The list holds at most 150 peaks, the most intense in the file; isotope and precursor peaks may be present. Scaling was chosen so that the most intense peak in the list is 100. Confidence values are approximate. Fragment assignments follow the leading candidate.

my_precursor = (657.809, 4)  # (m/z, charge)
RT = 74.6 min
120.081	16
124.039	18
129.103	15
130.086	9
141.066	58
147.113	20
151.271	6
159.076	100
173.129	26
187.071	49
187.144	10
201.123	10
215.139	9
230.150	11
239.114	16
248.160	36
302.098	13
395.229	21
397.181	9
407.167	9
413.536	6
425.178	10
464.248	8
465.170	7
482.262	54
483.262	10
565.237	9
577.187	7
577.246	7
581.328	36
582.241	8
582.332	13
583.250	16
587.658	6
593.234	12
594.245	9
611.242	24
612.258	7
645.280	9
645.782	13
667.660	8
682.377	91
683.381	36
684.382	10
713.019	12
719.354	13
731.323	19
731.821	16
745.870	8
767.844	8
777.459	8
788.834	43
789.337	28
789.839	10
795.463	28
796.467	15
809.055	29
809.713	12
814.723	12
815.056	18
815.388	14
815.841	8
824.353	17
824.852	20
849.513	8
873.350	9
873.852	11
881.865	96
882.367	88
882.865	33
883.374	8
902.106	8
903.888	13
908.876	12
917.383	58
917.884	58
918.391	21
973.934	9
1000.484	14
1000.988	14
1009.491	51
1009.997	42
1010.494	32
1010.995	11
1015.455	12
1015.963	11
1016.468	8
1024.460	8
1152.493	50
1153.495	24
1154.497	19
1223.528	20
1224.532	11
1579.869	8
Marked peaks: 147.11: y1 +K, 248.16: y2 +T, 395.23: y3 +F, 482.26: y4 +S, 581.33: y5 +V, 682.38: y6 +T, 795.46: y7 +L, 1009.49: y17++, 814.72: y21+++, 187.07: b2 +GE, 302.10: b3 +D, 611.24: b6 +ATH, 1223.53: b11, 824.35: b14++ +FYN, 881.87: b15++ +D, 917.38: b16++ +A, 973.93: b17++ +L, 1024.46: b18++ +T, 129.10: y1-H2O, 130.09: y1-NH3, 230.15: y2-H2O, 464.25: y4-H2O, 777.46: y7-H2O, 1000.48: y17-H2O++, 593.23: b6-H2O, 815.84: b14-NH3++, 873.35: b15-NH3++, 908.88: b16-NH3++, 1015.46: b18-H2O++, 159.08: a2, 583.25: a6, 173.13: internal TV-CO, 187.14: internal LT-CO, 201.12: internal TV, 215.14: internal LT, 239.11: internal TH, 425.18: internal DATH, 120.08: imm. F, 483.26: y4 13C, 582.33: y5 13C, 683.38: y6 13C, 684.38: y6 13C2, 796.47: y7 13C, 815.06: y21+++ 13C, 815.39: y21+++ 13C2, 824.85: b14++ 13C, 873.85: b15-NH3++ 13C, 882.37: b15++ 13C, 882.87: b15++ 13C2, 883.37: b15++ 13C3, 917.88: b16++ 13C, 918.39: b16++ 13C2, 1000.99: y17-H2O++ 13C, 1010.00: y17++ 13C, 1010.49: y17++ 13C2, 1011.00: y17++ 13C3, 1015.96: b18-H2O++ 13C, 1016.47: b18-H2O++ 13C2, 1224.53: b11 13C
Proposed peptide: GEDATHPAC(cam)QRFYNDALTVSFTK
P(correct): 99%
Modified residues: carbamidomethylation on C9; Chemical formula: C114H170N32O38S; Organism: Trichoplusia ni

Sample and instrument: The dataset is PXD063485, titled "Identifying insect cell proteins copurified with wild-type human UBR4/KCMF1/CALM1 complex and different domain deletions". This one is from Trichoplusia ni. Experimental condition: strain: High Five cells; material: purified recombinant human UBR4/KCMF1/CALM1 complex with copurified insect proteins; extract: HisTrap affinity and size-exclusion purification. Digest: trypsin. Measured on Orbitrap Exploris 480 (HCD).